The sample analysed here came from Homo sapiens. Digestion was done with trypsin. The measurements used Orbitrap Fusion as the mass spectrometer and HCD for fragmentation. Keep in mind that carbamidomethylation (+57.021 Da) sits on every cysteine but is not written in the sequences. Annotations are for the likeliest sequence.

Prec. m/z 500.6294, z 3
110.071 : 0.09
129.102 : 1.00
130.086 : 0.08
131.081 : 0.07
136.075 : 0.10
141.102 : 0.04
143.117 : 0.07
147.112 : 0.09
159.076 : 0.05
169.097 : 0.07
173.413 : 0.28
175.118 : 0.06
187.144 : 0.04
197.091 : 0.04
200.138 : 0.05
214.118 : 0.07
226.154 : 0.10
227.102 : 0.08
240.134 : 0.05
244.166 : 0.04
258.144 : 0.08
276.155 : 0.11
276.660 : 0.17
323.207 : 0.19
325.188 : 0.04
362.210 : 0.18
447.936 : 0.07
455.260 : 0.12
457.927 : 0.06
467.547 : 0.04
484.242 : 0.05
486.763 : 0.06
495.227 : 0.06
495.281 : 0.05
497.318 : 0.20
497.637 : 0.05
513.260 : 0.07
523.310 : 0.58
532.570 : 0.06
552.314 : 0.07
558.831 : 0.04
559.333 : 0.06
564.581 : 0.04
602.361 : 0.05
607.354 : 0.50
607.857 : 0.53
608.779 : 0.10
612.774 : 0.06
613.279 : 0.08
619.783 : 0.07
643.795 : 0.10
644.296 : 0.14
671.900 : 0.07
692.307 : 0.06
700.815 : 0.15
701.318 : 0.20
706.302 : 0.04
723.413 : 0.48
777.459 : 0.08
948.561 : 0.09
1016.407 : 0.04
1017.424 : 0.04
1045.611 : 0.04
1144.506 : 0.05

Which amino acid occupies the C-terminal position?
Arginine, i.e. R.

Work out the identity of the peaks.
mz,ion
175.118,y1
497.318,y4
723.413,y6
362.210,y6 2+
948.561,y8
1045.611,y9
523.310,y9 2+
558.831,y10 2+
607.354,y11 2+
447.936,y12 3+
159.076,b2
455.260,b5
552.314,b6
276.660,b6 2+
325.188,b7 2+
777.459,b8
131.081,a2
323.207,int(PPK)
607.857,y11 2+ iso1

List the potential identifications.
1) SAKPAPPKPEPKPR 0.99